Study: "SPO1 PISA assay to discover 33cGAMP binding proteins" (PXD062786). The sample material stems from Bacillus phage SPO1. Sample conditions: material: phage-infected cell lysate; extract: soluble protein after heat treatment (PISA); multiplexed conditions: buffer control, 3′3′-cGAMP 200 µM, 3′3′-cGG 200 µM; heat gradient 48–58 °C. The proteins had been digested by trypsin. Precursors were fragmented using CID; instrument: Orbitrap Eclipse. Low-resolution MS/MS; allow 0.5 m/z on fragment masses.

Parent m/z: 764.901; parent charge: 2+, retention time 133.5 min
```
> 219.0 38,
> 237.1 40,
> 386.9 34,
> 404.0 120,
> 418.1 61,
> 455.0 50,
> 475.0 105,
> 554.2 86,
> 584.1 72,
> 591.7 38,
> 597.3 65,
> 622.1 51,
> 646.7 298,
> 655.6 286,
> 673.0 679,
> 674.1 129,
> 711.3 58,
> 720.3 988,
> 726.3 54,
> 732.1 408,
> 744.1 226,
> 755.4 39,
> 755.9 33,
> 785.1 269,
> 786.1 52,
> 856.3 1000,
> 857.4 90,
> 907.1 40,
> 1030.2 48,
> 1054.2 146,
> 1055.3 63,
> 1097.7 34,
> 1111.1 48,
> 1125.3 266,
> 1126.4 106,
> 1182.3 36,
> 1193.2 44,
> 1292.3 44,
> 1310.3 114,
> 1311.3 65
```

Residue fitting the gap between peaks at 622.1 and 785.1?
Gap: 163.0 | Match: tyrosine (Y) | Residue mass: 163.1

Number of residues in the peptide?
12 residues.

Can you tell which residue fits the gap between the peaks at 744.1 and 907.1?
Taking the difference yields 163.0, in agreement with tyrosine (Y), residue mass 163.1.

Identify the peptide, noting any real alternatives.
- [TMTpro]-LGFYAPTAGQEA: 0.99

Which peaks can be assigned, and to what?
y2 = 219.0; y4-NH3 = 386.9; y4 = 404.0; b1 = 418.1; y5 or b2 = 475.0; b3 = 622.1; y7 = 673.0; y7 M+1 = 674.1; y8 = 744.1; b4 = 785.1; b4 M+1 = 786.1; b5 = 856.3; b5 M+1 = 857.4; y9 = 907.1; y10 or b7 = 1054.2; y11 = 1111.1; b8 = 1125.3; b8 M+1 = 1126.4; b9 = 1182.3; b10-H2O = 1292.3; b10 = 1310.3; b10 M+1 = 1311.3